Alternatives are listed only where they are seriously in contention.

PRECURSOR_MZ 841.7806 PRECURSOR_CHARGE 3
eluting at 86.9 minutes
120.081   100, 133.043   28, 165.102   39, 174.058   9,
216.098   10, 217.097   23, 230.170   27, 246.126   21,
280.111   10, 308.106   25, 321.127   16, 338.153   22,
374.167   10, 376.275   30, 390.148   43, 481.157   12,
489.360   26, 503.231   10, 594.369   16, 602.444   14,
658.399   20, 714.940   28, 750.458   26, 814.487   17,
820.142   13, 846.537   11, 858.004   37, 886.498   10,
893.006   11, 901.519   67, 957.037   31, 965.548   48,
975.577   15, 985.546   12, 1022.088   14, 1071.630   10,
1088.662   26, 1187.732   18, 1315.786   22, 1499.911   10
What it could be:
  [+42.0106]-MFC[+57.0215]LQSSQALQVLENSLRK[+229.1629] [98%]
Mods: acetylation on the N-terminus, carbamidomethylation on C3 and a TMT 6/10/11-plex tag on K19; Elemental formula: C106[13C]4H184N29[15N]O33S2; Calculated mass: 2522.3188 Da; Intensity explained: 75%; Backbone bonds with an ion: 15 of 18; From protein: Glycine N-acyltransferase-like protein Keg1 (Keg1, Q9DCY0); Location: 1-19; Observed mass: 2522.320 Da
Explained peaks: 120.081 = immonium F | 901.519 = y14^2 | 965.548 = y15^2 | 858.004 = y13^2 | 957.037 = y15-17^2 | 376.275 = y1 | 133.043 = immonium C(cam) | 714.940 = y10^2 | 230.170 = cleaved tag | 750.458 = y11^2 | 1088.662 = y7 | 308.106 = FC[+57.0215] internal | 1315.786 = y9 | 658.399 = y9^2 | 1187.732 = y8 | 814.487 = y12^2 | 594.369 = y8^2 | 321.127 = b2 | 975.577 = y6 | 1022.088 = y16^2 | 481.157 = b3 | 893.006 = y14-17^2 | 846.537 = y5 | 1071.630 = y7-17 | 216.098 = QS internal | 374.167 = SSQA internal | 280.111 = FC[+57.0215]-28 internal | 1499.911 = y11 | 174.058 = b1

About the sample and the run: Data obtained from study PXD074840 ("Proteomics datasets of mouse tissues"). This one is from Mus musculus. Experimental condition: strain: C57BL/6N; sex: male and female mixed in TMT set. The peptides come from proteins digested with trypsin. Run on Orbitrap Exploris 240, fragmented with HCD.